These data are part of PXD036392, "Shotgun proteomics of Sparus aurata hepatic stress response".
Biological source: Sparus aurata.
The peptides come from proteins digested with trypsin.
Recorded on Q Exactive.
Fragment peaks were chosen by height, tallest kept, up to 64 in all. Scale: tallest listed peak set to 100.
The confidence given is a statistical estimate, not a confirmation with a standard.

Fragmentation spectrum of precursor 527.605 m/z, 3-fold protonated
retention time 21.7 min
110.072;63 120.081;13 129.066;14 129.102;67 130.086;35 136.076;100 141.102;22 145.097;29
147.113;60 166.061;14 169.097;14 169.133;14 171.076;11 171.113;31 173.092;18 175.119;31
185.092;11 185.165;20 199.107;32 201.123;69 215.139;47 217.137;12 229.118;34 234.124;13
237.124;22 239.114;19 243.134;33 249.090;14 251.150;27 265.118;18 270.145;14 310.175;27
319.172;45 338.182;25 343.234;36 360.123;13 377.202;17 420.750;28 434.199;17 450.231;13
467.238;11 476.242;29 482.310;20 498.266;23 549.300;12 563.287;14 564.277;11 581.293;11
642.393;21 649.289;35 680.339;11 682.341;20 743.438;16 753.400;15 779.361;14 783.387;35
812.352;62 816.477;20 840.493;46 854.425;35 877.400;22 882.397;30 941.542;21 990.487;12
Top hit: VEM(+15.99)TYTPTNGKPVK (confidence 99%)
Elemental formula: C69H113N17O23S
Calculated mass: 1579.7916 Da
Backbone bonds with an ion: 7 of 13
Protein: Isocitrate dehydrogenase [NADP] (IDH1, A0A671YFF8)
Protein's organism: Sparus aurata
Residues whose order the peaks leave open: V1-E2, M3-Y5, N9-K11, P12-V13
What each peak is:
129.102,y1-18
130.086,y1-17
136.076,Imm-Y
147.113,y1
201.123,a2
229.118,b2
343.234,y3
420.750,y8^2+
498.266,internal-PTNGK
642.393,y6
743.438,y7
840.493,y8
941.542,y9
Looks chimeric with: TPATTAAEYK, 2+, precursor 526.77. Ions: b2 199.107, b3 270.145, y2 310.175, y5 581.293, y6 682.341, y7 783.387, y8 854.425